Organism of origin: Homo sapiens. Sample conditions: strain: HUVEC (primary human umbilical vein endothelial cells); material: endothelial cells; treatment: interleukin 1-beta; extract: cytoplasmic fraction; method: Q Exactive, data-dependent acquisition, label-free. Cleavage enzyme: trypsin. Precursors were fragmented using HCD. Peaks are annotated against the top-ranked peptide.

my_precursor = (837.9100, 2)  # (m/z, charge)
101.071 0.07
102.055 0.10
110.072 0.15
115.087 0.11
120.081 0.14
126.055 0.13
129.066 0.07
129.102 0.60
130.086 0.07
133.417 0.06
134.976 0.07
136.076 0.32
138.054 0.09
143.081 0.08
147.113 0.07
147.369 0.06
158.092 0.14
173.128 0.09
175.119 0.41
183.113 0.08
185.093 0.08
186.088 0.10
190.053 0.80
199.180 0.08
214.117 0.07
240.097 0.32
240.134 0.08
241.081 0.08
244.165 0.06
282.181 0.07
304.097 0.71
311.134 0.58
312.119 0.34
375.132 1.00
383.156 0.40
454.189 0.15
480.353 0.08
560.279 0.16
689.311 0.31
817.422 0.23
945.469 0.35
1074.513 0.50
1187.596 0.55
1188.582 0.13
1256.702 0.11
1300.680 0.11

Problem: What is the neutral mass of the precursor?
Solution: 1673.805 Da, the result of (m/z minus 1.00728) times 2.

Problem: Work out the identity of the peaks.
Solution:
175.12 → y1 +R
560.28 → y4 +QQE
689.31 → y5 +E
817.42 → y6 +K
945.47 → y7 +Q
1074.51 → y8 +E
1187.60 → y9 +L
1300.68 → y10 +L
190.05 → b1 +[+42.0106]-M[+15.9949]
304.10 → b2 +N
375.13 → b3 +A
158.09 → y1-NH3
240.10 → b2-CH4SO
311.13 → b3-CH4SO
186.09 → internal NA
101.07 → immonium Q
102.06 → immonium E

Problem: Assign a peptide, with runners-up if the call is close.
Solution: [+42.0106]-M[+15.9949]NALLEQKEQQER
Confidence: 99%
Also possible: n/a

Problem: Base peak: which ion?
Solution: The ion b3 gives the peak at m/z 375.132; it corresponds to the first 3 residues (MNA), charge 1+.

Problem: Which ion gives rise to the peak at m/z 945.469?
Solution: m/z 945.469: y7, the last 7 residues (QKEQQER), charge 1+.

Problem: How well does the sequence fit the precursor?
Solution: Expected m/z 837.9094; deviation +0.7 ppm.